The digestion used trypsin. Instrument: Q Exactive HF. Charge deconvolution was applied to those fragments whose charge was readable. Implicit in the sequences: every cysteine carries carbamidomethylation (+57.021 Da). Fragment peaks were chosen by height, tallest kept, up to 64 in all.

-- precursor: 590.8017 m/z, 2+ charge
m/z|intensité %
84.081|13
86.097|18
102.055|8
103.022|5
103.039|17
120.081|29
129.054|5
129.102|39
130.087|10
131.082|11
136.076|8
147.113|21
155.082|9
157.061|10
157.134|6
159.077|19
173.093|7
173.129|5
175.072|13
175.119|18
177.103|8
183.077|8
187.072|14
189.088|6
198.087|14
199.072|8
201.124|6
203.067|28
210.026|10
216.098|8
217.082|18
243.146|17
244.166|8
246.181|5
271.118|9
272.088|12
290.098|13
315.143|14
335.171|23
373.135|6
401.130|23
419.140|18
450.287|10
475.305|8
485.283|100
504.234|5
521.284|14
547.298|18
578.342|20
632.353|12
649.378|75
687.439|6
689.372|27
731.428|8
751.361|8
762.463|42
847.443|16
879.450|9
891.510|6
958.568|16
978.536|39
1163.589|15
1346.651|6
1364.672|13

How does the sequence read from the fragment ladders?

A precursor at m/z 590.8017 with charge 2+ means a neutral mass of 1179.589 Da.

y ladder, read from the C-terminal end, beginning with water plus a proton (19.018):
y1 147.113: +128.095 = K
y3 450.287: +303.174 = a mass that would fit F + R
y4 578.342: +128.055 = Q
y5 649.378: +71.036 = A
y6 762.463: +113.085 = L/I
y7 891.510: +129.047 = E
y8 978.536: +87.026 = S
Last y -> MH+ (whole peptide): 202.06 = a mass that would fit A + M, or D + S

b series | from N-terminus | start H+ (1.007):
b2 203.067: +202.060 = a mass that would fit A + M, or D + S
b3 290.098: +87.031 = S
b4 419.140: +129.042 = E

So far the sequence reads {202.060}SELAQ{303.174}K, with masses in place of the unread parts. Each L may be isoleucine.

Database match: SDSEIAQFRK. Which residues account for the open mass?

SD weighs 202.059, for the gap of 202.060.
FR weighs 303.170, for the gap of 303.174.
Its calculated mass is 1179.588 Da, and the precursor gives 1179.589.

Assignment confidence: 99%
Peak assignments:
147.113 y1 +K
450.287 y3 +FR
578.342 y4 +Q
649.378 y5 +A
762.463 y6 +I
891.510 y7 +E
978.536 y8 +S
203.067 b2 +SD
290.098 b3 +S
419.140 b4 +E
129.102 y1-H2O
130.087 y1-NH3
632.353 y5-NH3
272.088 b3-H2O
401.130 b4-H2O
175.072 a2
84.081 imm. K-NH3
86.097 imm. L/I
102.055 imm. E
120.081 imm. F